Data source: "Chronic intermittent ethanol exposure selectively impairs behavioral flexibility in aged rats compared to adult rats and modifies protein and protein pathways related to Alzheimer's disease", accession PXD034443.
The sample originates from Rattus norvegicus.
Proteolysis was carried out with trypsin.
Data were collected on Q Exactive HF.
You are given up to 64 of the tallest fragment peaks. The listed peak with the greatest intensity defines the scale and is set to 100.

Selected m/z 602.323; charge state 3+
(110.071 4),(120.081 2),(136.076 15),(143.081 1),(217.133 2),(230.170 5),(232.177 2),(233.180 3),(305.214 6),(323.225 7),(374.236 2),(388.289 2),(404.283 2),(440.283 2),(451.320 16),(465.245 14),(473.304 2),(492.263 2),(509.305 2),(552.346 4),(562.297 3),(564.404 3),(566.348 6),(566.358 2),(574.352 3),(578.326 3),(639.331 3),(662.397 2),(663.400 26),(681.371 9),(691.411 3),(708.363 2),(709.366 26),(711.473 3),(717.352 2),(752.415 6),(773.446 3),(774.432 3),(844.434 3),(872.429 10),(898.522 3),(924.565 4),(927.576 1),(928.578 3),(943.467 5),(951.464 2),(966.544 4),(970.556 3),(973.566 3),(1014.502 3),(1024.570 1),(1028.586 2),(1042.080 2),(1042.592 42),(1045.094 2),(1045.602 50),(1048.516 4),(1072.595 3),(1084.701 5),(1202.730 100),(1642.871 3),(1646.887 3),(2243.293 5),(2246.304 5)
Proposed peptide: (+304.21)-C(+57.02)PFYAAQPDK(+304.21), 99%
Modifications: a TMTpro tag on the N-terminus, carbamidomethylation on C1 and a TMTpro tag on K10 | Bonds covered: 9 of 9 | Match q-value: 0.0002 | From protein: Heme oxygenase 2 (Hmox2, P23711) | Precursor neutral mass: 1803.947 Da | Order not shown by the fragments: none
Ions assigned:
imm(F): 120.081
imm(Y): 136.076
cleaved tag: 305.214
y1+: 451.320
b1+: 465.245
b2+: 562.297
y2+: 566.348
y3+: 663.400
a3+: 681.371
b3+: 709.366
y4-H2O+: 773.446
y4-NH3+: 774.432
a4+: 844.434
b4+: 872.429
b5+: 943.467
b6+: 1014.502